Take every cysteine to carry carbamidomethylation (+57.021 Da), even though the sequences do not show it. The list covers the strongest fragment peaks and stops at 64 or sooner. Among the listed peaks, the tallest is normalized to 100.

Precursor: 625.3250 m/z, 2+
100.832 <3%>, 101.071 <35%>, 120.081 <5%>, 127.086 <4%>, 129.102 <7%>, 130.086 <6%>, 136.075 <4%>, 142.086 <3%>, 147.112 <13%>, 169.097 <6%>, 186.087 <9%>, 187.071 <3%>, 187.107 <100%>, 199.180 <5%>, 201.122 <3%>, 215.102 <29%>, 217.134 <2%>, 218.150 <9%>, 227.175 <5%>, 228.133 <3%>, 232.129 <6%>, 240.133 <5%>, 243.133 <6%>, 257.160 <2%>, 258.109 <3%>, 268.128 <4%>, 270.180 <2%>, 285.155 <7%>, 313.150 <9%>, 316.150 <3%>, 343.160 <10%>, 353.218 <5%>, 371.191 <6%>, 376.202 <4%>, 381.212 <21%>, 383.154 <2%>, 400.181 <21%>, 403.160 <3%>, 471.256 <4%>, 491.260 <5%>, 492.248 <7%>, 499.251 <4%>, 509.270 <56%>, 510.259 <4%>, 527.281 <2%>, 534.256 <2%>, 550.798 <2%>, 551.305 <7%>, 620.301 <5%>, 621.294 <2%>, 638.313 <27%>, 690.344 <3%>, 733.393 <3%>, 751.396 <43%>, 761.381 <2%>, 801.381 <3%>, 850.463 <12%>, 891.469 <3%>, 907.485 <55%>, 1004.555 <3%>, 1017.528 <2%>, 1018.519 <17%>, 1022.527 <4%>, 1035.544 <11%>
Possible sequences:
* DVQGVLEQYAK (prob. 0.99)
Chemical formula: C55H88N14O19 | Backbone bonds with an ion: 9 of 10 | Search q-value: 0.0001
Fragment assignments:
100.832 <3%> <unknown>, 101.071 <35%> <imm(Q)>, 120.081 <5%> <unknown>, 127.086 <4%> <unknown>, 129.102 <7%> <y1-H2O>, 130.086 <6%> <y1-NH3>, 136.075 <4%> <imm(Y)>, 142.086 <3%> <unknown>, 147.112 <13%> <y1>, 169.097 <6%> <unknown>, 186.087 <9%> <QG internal>, 187.071 <3%> <unknown>, 187.107 <100%> <a2>, 199.180 <5%> <unknown>, 201.122 <3%> <y2-NH3>, 215.102 <29%> <b2>, 217.134 <2%> <unknown>, 218.150 <9%> <y2>, 227.175 <5%> <unknown>, 228.133 <3%> <VQ internal>, 232.129 <6%> <unknown>, 240.133 <5%> <unknown>, 243.133 <6%> <LE internal>, 257.160 <2%> <unknown>, 258.109 <3%> <EQ internal>, 268.128 <4%> <unknown>, 270.180 <2%> <GVL internal>, 285.155 <7%> <VQG internal>, 313.150 <9%> <unknown>, 316.150 <3%> <unknown>, 343.160 <10%> <b3>, 353.218 <5%> <unknown>, 371.191 <6%> <LEQ internal>, 376.202 <4%> <y6(2+)>, 381.212 <21%> <y3>, 383.154 <2%> <b4-NH3>, 400.181 <21%> <b4>, 403.160 <3%> <unknown>, 471.256 <4%> <a5>, 491.260 <5%> <y4-H2O>, 492.248 <7%> <y4-NH3>, 499.251 <4%> <b5>, 509.270 <56%> <y4>, 510.259 <4%> <unknown>, 527.281 <2%> <unknown>, 534.256 <2%> <LEQY internal>, 550.798 <2%> <unknown>, 551.305 <7%> <unknown>, 620.301 <5%> <y5-H2O>, 621.294 <2%> <unknown>, 638.313 <27%> <y5>, 690.344 <3%> <unknown>, 733.393 <3%> <y6-H2O>, 751.396 <43%> <y6>, 761.381 <2%> <unknown>, 801.381 <3%> <unknown>, 850.463 <12%> <y7>, 891.469 <3%> <unknown>, 907.485 <55%> <y8>, 1004.555 <3%> <unknown>, 1017.528 <2%> <y9-H2O>, 1018.519 <17%> <y9-NH3>, 1022.527 <4%> <unknown>, 1035.544 <11%> <y9>

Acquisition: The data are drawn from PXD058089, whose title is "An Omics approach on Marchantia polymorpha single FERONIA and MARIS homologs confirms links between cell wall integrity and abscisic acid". Species sampled: Marchantia polymorpha. The sample: run type: fraction series; material: thallus with rhizoids; pooled conditions: Tak-1, Tak-2, Mpfer-1, Mpmri-1; extract: strong cation exchange fractionation; fraction: SCX fraction 5. For digestion, trypsin was used. Acquisition: HCD on Q Exactive Plus.